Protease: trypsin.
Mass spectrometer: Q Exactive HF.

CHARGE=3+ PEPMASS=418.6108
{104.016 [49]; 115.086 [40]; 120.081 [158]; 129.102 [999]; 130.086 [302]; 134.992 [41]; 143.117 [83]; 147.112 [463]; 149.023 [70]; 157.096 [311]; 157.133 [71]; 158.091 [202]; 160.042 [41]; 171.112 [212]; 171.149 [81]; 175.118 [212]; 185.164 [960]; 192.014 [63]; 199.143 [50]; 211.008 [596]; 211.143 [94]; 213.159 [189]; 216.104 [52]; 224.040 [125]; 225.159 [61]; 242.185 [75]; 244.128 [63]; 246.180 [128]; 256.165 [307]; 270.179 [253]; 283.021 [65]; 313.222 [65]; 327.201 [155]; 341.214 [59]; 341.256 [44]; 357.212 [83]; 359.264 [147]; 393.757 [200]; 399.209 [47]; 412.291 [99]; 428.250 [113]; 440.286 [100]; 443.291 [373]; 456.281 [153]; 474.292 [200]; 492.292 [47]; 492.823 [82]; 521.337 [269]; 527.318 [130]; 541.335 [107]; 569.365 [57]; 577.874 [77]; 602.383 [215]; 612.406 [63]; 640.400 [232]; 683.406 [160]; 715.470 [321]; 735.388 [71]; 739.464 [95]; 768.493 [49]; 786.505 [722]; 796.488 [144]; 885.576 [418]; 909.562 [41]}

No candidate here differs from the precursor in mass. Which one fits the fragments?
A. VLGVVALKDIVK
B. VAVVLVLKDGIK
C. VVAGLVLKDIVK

Candidate A: VLGVVALKDIVK. Matched b and y ions: 15 for A, 7 for B and 12 for C.

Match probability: 0.99
Peak assignments: y1-H2O 129.102; y1-NH3 130.086; int LG-CO 143.117; y1 147.112; int GV 157.096; int LG 171.112; int VV-CO 171.149; a2 185.164; int VV 199.143; b2 213.159; a3 242.185; int KD 244.128; y2 246.180; int GVV 256.165; b3 270.179; int ALK 313.222; int GVVA 327.201; y3-H2O 341.256; int LKD 357.212; y3 359.264; y7^2 393.757; int VALK 412.291; int ALKD 428.250; y8^2 443.291; y4-H2O 456.281; y4 474.292; y9^2 492.823; y10^2 521.337; y11-NH3^2 569.365; y11^2 577.874; y5 602.383; y6 715.470; y7-H2O 768.493; y7 786.505; y8 885.576